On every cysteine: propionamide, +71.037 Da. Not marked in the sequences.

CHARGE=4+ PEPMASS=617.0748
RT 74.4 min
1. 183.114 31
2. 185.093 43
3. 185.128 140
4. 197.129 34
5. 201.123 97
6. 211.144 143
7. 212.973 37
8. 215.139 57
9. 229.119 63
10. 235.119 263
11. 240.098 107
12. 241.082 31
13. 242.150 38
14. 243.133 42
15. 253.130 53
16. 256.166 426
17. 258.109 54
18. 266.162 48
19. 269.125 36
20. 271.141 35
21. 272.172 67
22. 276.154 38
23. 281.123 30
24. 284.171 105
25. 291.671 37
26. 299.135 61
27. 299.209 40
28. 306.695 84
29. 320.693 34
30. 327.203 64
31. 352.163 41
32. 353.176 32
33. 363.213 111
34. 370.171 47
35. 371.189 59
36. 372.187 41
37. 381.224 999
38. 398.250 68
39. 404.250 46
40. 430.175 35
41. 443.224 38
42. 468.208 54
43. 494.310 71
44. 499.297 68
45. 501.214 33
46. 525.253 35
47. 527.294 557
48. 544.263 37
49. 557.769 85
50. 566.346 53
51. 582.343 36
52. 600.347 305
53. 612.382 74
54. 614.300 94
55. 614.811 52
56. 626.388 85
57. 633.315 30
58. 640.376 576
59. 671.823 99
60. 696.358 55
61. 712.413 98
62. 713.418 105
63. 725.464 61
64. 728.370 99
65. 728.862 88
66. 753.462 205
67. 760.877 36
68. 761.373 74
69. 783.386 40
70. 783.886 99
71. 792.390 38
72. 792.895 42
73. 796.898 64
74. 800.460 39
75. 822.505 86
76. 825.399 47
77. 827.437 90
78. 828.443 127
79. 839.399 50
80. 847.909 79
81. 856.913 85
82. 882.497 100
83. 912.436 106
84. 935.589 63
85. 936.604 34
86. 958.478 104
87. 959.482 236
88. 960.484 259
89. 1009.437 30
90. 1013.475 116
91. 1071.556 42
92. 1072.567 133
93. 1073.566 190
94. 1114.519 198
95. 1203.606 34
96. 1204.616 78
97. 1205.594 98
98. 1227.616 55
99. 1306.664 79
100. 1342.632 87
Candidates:
1. RIQEIIEQLDITTSEYEKEK	0.99
Molecular formula: C107H177N27O39; Theoretical neutral mass: 2464.2697 Da; Precursor error: +0.2 ppm; Intensity explained: 49%; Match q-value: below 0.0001; Precursor neutral mass: 2464.270 Da; Order taken from the database: R1-Q3, Y16-E17, E19-K20
Annotation: b3-NH3 = 381.224, b5 = 640.376, b4 = 527.294, b6 = 753.462, y9 = 1114.519, y8 = 1013.475, internal-QE-H2O = 240.098, y7 = 912.436, b16-NH3 2+ = 958.478, b7 = 882.497, y12 2+ = 728.370, y13-NH3 2+ = 783.886, y11 2+ = 671.823, internal-LD-CO = 201.123, y10 2+ = 614.300, y11 = 1342.632, y14 2+ = 856.913, y9 2+ = 557.769, y14-H2O 2+ = 847.909, a5 = 612.382, b3 = 398.250, a4 = 499.297, internal-LD = 229.119, a6 = 725.464, internal-IT = 215.139, y10 = 1227.616, y5 = 696.358, internal-QE = 258.109, y6 = 825.399, y3 = 404.250, y13 2+ iso1 = 792.895, internal-EI = 243.133, y9 3+ = 372.187, y13-H2O 2+ = 783.386, internal-IQ = 242.150, y2 = 276.154, y13 2+ = 792.390, internal-IT-H2O = 197.129, b5 2+ = 320.693
Further peaks fit a co-eluting peptide: AALAGGTTMIMDFAIPHK [z=3] - b3 = 256.166, y2 = 284.171, b4 = 327.203, y4 = 494.310, y6 = 712.413, y7 = 827.437

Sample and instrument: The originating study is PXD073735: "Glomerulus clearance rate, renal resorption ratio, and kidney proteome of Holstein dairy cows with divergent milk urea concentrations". The sample material stems from Bos taurus. Experimental condition: strain: German Holstein; material: kidney cortex and medulla; medium: total mixed ration, 15% crude protein. Digestion was done with trypsin. Instrument | Q Exactive HF.